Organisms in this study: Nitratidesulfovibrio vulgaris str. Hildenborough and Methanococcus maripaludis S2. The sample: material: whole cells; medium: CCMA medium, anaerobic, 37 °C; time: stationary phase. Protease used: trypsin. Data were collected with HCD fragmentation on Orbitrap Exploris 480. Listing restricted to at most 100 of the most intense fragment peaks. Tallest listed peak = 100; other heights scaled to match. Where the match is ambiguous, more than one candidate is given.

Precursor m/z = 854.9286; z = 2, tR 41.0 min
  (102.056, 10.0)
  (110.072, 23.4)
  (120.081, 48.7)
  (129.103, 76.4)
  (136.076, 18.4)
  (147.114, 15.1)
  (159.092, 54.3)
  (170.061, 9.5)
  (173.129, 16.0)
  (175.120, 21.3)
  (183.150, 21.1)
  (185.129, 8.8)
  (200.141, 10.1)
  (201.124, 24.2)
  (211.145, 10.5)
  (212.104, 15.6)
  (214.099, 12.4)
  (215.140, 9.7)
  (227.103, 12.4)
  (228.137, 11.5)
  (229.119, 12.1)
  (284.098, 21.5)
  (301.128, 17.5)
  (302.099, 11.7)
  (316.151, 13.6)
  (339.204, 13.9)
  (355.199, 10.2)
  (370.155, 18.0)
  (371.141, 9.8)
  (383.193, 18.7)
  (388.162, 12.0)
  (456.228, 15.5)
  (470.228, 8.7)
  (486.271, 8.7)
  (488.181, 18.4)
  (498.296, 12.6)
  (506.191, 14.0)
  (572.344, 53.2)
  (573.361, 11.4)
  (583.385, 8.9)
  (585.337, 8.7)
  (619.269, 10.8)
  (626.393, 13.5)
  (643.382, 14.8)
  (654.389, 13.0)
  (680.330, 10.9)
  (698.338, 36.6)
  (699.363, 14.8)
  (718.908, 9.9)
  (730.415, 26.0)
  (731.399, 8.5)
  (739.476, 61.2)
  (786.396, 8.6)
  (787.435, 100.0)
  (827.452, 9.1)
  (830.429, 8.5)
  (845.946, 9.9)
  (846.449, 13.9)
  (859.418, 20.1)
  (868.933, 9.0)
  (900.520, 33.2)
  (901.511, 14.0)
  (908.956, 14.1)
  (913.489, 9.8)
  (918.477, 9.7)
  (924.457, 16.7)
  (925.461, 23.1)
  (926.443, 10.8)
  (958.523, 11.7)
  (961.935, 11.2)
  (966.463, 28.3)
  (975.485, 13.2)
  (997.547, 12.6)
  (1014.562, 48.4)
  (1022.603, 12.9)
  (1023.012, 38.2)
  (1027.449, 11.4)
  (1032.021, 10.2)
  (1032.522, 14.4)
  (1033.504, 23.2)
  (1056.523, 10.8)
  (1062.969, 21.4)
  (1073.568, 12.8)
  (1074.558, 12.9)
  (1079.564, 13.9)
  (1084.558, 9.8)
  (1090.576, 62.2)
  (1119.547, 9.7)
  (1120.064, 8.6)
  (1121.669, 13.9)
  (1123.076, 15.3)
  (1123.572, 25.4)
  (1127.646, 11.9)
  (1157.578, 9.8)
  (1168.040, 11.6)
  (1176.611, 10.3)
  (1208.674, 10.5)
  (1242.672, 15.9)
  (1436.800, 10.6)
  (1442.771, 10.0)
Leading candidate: EGDFGIPLQFVNMKN
ID confidence: 0.60
Precursor neutral mass: 1707.843 Da
Marked peaks: 102.06 -> a1 | 120.08 -> immonium F | 302.10 -> b3 | 488.18 -> b5-18 | 506.19 -> b5 | 619.27 -> b6 | 1090.58 -> y9